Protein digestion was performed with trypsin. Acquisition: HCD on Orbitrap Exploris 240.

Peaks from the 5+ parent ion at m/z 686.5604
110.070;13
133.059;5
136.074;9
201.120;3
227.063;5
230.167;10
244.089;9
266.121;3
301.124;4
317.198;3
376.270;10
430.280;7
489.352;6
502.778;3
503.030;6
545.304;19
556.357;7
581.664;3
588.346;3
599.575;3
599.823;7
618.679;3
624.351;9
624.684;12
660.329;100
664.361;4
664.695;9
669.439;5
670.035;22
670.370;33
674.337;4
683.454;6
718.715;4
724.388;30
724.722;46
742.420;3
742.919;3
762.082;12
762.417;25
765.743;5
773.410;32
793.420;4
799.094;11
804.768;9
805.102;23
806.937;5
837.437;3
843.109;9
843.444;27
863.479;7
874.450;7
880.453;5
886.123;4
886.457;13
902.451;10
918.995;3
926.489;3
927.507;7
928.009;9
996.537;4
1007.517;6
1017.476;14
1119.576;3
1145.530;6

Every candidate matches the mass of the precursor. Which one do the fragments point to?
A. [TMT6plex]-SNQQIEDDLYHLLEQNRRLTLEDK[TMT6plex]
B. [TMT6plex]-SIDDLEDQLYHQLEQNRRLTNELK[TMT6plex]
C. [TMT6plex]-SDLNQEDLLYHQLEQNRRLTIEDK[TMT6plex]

[TMT6plex]-SIDDLEDQLYHQLEQNRRLTNELK[TMT6plex], choice B. Matching b and y ions: 2 for A, 18 for B and 7 for C.

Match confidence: secure
Fragment ions: {"376.270": "y1", "489.352": "y2", "581.664": "y12+++", "624.351": "y13+++", "670.035": "y14+++", "724.388": "y15+++", "762.082": "y16+++", "804.768": "y17+++", "843.109": "y18+++", "886.123": "y19+++", "317.198": "b1", "430.280": "b2", "545.304": "b3", "660.329": "b4", "773.410": "b5", "902.451": "b6", "1017.476": "b7", "1145.530": "b8", "742.420": "y10-NH3++", "806.937": "y11-NH3++", "863.479": "y12-NH3++", "927.507": "y13-NH3++", "244.089": "int. DQ", "266.121": "int. HQ", "301.124": "int. YH", "110.070": "imm H", "136.074": "imm Y", "230.167": "cleaved tag", "624.684": "y13+++ iso1", "670.370": "y14+++ iso1", "724.722": "y15+++ iso1", "742.919": "y10-NH3++ iso1", "762.417": "y16+++ iso1", "805.102": "y17+++ iso1", "886.457": "y19+++ iso1", "928.009": "y13-NH3++ iso1"}